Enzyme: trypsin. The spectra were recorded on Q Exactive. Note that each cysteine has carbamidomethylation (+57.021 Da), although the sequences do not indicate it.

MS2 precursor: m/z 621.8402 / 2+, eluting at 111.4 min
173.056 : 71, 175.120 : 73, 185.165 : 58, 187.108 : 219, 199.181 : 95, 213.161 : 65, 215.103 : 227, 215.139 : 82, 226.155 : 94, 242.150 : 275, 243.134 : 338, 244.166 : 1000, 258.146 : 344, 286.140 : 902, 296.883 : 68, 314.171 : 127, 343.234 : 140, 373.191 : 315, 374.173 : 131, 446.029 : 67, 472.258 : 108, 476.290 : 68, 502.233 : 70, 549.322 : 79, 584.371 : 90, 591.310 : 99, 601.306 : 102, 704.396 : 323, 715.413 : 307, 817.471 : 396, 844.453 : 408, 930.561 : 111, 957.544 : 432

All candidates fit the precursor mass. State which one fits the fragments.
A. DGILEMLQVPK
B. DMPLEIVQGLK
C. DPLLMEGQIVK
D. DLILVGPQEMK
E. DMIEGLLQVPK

Answer: A
Matched ions (b and y): 8 for A, 0 for B, 0 for C, 0 for D and 3 for E.

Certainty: 99%
Peak labels: y2 = 244.166; b3 = 286.140; y8 = 957.544; y7 = 844.453; a3 = 258.146; internal LE = 243.134; internal MLQ = 373.191; y6 = 715.413; internal LQ = 242.150; y3 = 343.234; internal LEM = 374.173; internal MLQV = 472.258; y2-H2O = 226.155; y5 = 584.371; internal LE-CO = 215.139; b2 = 173.056; internal EMLQ = 502.233